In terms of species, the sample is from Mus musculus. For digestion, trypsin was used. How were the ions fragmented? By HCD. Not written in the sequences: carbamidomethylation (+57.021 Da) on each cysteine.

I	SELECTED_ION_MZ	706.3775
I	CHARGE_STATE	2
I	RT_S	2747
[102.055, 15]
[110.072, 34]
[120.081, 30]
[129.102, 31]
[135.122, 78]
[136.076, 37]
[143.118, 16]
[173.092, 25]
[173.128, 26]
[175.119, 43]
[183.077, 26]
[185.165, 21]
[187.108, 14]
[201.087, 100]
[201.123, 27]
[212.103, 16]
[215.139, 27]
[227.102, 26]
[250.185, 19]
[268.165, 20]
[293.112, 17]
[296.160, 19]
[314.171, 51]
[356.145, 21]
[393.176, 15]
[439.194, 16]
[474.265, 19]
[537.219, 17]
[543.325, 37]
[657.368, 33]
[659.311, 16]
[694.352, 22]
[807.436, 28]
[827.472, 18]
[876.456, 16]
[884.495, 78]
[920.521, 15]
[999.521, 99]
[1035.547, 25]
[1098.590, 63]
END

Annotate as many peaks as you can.
y1 +R 175.12, y5 543.33, y6 +N 657.37, y8 +GI 827.47, y9 +G 884.50, y10 +D 999.52, y11 +V 1098.59, b2 +EA 201.09, b3 +I 314.17, b2-H2O 183.08, b3-H2O 296.16, a1 102.06, a2 173.09, int SL-CO 173.13, int SL 201.12, int NP 212.10

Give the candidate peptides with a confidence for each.
EAIVDGGINPASLR
Certainty: 99%

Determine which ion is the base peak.
The identity of the m/z 201.087 peak is b2: the first 2 residues (EA), charge 1+.

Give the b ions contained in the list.
b2 and b3.

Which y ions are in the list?
y1, y5, y6, y8, y9, y10 and y11.